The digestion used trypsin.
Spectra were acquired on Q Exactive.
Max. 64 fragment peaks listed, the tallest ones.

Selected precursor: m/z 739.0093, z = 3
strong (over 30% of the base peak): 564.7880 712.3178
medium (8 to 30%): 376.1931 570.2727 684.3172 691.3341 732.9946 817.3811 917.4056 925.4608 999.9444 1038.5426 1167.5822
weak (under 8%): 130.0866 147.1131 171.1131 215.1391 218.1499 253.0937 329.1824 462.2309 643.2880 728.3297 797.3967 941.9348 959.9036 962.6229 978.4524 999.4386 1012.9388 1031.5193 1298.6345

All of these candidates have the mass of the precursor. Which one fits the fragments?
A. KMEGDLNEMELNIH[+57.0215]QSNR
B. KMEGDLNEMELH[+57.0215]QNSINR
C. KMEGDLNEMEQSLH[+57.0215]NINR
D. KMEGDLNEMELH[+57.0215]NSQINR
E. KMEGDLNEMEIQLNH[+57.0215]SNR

KMEGDLNEMEIQLNH[+57.0215]SNR, choice E.

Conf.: 0.90
Identified fragments: 376.1931 is y3 | 570.2727 is y4 | 684.3172 is y5 | 797.3967 is y6 | 917.4056 is b8 | 925.4608 is y7 | 978.4524 is y16^2 | 1038.5426 is y8 | 1167.5822 is y9 | 1298.6345 is y10